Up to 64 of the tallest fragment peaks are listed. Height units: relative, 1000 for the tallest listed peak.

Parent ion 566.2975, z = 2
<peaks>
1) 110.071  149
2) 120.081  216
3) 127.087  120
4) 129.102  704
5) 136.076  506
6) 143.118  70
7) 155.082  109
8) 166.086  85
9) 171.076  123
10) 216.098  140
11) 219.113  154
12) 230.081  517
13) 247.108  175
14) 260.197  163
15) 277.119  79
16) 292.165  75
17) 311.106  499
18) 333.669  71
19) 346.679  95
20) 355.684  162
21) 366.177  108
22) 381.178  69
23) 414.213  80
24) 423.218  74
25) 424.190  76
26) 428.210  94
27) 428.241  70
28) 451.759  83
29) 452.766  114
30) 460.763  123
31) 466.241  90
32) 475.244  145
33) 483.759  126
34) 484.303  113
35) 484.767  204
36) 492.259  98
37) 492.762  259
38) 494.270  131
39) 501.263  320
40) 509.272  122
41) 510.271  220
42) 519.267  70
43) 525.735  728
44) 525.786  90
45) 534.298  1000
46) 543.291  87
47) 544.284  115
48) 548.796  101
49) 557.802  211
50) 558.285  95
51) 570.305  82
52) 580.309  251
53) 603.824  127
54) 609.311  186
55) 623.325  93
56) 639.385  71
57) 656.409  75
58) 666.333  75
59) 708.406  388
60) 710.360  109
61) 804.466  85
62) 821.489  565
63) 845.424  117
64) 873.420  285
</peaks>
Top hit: YM[Oxidation]IKAKSQF [confident]
Modified residues: oxidation on M2
Molecular formula: C52H82N12O14S
Calculated mass: 1130.5794 Da
Mass error: +0.9 ppm
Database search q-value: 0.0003
Protein: AP-1 complex subunit mu-1 (AP1M1, Q9BXS5)
Position in protein: 293-301
Species: Homo sapiens
Precursor neutral mass: 1130.580 Da
Stretches of unproven order: S7-Q8
Annotated peaks: 120.081 = imm F, 136.076 = imm Y, 166.086 = y(1), 247.108 = b(2)-64, 277.119 = y(2)-17, 311.106 = b(2), 381.178 = y(3), 424.190 = b(3), 452.766 = y(8)-64^2, 475.244 = b(8)-17^2, 483.759 = b(8)^2, 484.767 = y(8)^2, 509.272 = y(4), 534.298 = precursor-64^2, 580.309 = y(5), 623.325 = b(5), 708.406 = y(6), 804.466 = y(7)-17, 821.489 = y(7)

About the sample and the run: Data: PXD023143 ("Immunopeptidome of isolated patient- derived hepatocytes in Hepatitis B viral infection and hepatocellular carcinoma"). The biological source of the sample is Homo sapiens. Sample details: extract: HLA-I bound peptides (immunoprecipitation). Which protease was used? None; the peptides were measured undigested. The peptide ions were fragmented by HCD; the mass spectrometer was Orbitrap Fusion Lumos.